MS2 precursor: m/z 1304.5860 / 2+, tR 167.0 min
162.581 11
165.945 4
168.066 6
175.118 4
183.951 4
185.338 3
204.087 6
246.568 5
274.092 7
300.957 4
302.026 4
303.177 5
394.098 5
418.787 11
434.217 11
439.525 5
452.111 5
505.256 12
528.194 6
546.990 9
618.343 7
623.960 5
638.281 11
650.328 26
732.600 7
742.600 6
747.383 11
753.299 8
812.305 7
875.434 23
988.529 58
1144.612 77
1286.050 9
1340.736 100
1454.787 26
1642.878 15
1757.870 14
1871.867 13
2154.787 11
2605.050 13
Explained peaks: y1 175.12 | y2 303.18 | y3 434.22 | y4 505.26 | y5 618.34 | y6 747.38 | y7 875.43 | y8 988.53 | y10 1144.61 | y12 1340.74 | y13 1454.79 | y15 1642.88 | y16 1757.87 | b7-H3PO4 638.28 | b8-H3PO4 753.30 | int. PEADD 528.19
Assignment: DGVS[Phospho]PEADDTSNPVGVLQELAMQR
Reliability: very high, 99%
Other candidates: n/a
Modifications: phosphorylation on S4 | Theoretical neutral mass: 2607.1524 Da | Error: +1.9 ppm | Explained intensity: 67% | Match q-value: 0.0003 | Precursor neutral mass: 2607.157 Da | Order not shown by the fragments: D1-D8, T10-S11, P13-V14, G15-V16

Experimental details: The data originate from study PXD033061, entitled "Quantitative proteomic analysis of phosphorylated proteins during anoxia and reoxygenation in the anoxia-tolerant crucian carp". The sample was prepared from Carassius carassius. Recorded for this sample: material: brain; extract: phosphopeptides (TiO2 enrichment). Enzyme: trypsin. Instrument = Q Exactive.